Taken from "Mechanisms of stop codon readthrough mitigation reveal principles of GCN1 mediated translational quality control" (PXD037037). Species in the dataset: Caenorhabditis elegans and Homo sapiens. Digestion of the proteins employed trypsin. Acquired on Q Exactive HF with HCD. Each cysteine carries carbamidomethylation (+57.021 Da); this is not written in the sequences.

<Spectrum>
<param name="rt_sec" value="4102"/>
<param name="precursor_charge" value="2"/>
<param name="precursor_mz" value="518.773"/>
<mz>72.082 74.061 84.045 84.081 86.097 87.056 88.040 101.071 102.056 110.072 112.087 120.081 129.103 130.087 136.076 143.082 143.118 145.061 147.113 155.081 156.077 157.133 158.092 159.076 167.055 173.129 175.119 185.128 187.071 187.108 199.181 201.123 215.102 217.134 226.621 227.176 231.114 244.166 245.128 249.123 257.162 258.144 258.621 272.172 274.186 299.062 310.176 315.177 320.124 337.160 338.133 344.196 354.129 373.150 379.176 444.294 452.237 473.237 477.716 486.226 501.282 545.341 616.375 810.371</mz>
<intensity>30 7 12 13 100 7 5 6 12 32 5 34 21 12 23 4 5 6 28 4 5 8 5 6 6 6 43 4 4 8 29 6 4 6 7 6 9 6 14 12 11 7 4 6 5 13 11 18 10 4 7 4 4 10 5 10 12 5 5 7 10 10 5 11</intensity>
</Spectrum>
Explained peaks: {"147.11": "y1", "310.18": "y2", "473.24": "y3", "810.37": "y6", "227.18": "b2", "129.10": "y1-H2O", "130.09": "y1-NH3", "199.18": "a2", "320.12": "internal-SSY-H2O", "338.13": "internal-SSY", "84.08": "imm(K-NH3)", "86.10": "imm(L/I)", "136.08": "imm(Y)"}
Peptide matches:
- ILSSYYYK (95%)
Modifications: none
From protein: Carboxypeptidase (CELE_Y16B4A.2, K8ESM2)
Protein positions: 886-893
Organism: Caenorhabditis elegans
Order not shown by the fragments: S3-Y5